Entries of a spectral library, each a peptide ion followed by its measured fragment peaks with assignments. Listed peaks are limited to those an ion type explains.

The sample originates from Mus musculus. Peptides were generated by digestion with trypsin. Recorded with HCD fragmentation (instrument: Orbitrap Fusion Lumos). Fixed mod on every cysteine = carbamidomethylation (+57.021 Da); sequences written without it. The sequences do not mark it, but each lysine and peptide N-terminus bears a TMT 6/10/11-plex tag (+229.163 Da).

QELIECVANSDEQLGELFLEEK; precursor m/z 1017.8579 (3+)
120.081 54 immonium F
133.043 74 immonium C(cam)
187.071 68 int GE
202.082 81 int NS
203.066 46 int SD
230.170 320 tag ion
233.165 74 int LF-CO
240.098 68 int EQ-H2O
243.134 54 int EL
245.077 66 int DE
258.108 61 int EQ
261.160 61 int LF
300.155 139 int LGE
317.109 48 int NSD
332.109 71 int SDE
358.229 129 b1
376.276 542 y1
446.152 78 int NSDE
459.276 60 a2
487.272 394 b2
487.308 52 y2-H2O
505.319 607 y2
572.360 78 a3
600.356 719 b3
616.350 109 y3-H2O
634.361 720 y3
685.445 76 a4
713.440 915 b4
747.445 777 y4
814.487 86 a5
842.482 880 b5
876.502 45 y5-H2O
894.513 787 y5
974.518 204 a6
1002.513 999 b6
1007.597 393 y6
1073.585 132 a7
1083.571 59 b7-H2O
1101.581 752 b7
1136.640 130 y7
1172.618 725 b8
1175.650 56 y8-H2O
1193.661 744 y8
1258.665 47 a9
1286.661 285 b9
1306.745 171 y9
1373.691 80 b10
1417.780 44 y10-NH3
1488.721 154 b11
1617.761 97 b12
1618.764 105 b12 13C
Probability correct: 99%

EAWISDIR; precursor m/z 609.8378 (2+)
158.092 34 y1-NH3
159.092 26 immonium W
175.119 242 y1
201.123 21 int IS
230.170 170 tag ion
258.124 28 int AW
270.192 12 y2-H2O
271.176 70 y2-NH3
288.203 999 y2
316.150 10 int ISD
331.218 80 a1
359.213 158 b1
402.255 52 a2
430.250 227 b2
473.235 12 y4-NH3
490.262 12 y4
588.335 92 a3
603.347 14 y5
616.329 323 b3
701.417 28 a4
729.412 123 b4
772.402 34 y6-NH3
789.424 28 y6
798.434 22 b5-H2O
816.444 67 b5
843.439 13 y7-NH3
860.461 90 y7
913.460 52 b6-H2O
931.471 522 b6
Probability correct: 99%